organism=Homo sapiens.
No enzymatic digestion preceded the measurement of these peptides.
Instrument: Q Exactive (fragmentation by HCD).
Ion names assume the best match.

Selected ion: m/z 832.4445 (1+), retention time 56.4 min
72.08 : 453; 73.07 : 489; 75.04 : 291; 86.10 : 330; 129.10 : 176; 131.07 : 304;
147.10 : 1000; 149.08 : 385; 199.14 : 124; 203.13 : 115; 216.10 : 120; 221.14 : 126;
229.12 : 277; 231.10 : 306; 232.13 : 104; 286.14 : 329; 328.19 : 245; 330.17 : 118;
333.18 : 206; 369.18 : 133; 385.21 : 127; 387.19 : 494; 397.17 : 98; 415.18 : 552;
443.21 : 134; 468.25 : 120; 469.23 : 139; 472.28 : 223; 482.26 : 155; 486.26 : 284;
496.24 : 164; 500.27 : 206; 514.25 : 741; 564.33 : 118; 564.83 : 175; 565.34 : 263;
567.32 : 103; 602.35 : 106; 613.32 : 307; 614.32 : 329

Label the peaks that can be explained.
* 72.08 = imm V
* 86.10 = imm L/I
* 231.10 = b2
* 232.13 = y2
* 286.14 = int(EVG)
* 330.17 = b3
* 333.18 = y3
* 369.18 = b4-H2O
* 387.19 = b4
* 472.28 = a5
* 482.26 = b5-H2O
* 486.26 = y5-NH3
* 500.27 = b5
* 602.35 = y6

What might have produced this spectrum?
TEVGITNV
Reliability: 99%

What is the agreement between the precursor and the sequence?
The m/z calculates to 832.4411, so the error is +4.1 ppm.